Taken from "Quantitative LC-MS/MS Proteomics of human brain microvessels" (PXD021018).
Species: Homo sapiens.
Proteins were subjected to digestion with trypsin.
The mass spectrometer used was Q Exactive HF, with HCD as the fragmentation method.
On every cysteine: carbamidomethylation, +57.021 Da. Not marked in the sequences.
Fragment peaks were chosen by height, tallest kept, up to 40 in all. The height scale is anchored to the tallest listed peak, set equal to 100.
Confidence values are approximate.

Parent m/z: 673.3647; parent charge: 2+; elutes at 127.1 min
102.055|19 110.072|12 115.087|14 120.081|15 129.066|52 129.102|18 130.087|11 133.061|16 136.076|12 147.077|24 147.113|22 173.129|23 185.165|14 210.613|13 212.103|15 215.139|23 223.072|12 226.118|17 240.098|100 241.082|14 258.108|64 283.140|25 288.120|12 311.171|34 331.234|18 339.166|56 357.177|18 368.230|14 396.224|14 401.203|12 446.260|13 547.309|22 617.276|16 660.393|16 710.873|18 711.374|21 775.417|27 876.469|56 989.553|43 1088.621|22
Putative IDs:
* EQVLTDITDAIK	confident, 99%
PTMs: none; Elemental formula: C58H100N14O22; Monoisotopic mass: 1344.7137 Da; Matched intensity: 60%; Bonds covered: 9 of 11; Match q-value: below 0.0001; Protein's organism: Homo sapiens; Peptide ends: one end was not made by the enzyme; Residues whose order the peaks leave open: E1-Q2, A10-I11
Explained peaks:
102.055|19[a1] 110.072|12[n/a] 115.087|14[n/a] 120.081|15[n/a] 129.066|52[n/a] 129.102|18[y1-18] 130.087|11[y1-17] 133.061|16[n/a] 136.076|12[n/a] 147.077|24[n/a] 147.113|22[y1] 173.129|23[n/a] 185.165|14[n/a] 210.613|13[n/a] 212.103|15[n/a] 215.139|23[int(LT)] 223.072|12[n/a] 226.118|17[n/a] 240.098|100[b2-18] 241.082|14[b2-17] 258.108|64[b2] 283.140|25[n/a] 288.120|12[int(TDA)] 311.171|34[n/a] 331.234|18[y3] 339.166|56[b3-18] 357.177|18[b3] 368.230|14[n/a] 396.224|14[n/a] 401.203|12[int(ITDA)] 446.260|13[y4] 547.309|22[y5] 617.276|16[n/a] 660.393|16[y6] 710.873|18[n/a] 711.374|21[n/a] 775.417|27[y7] 876.469|56[y8] 989.553|43[y9] 1088.621|22[y10]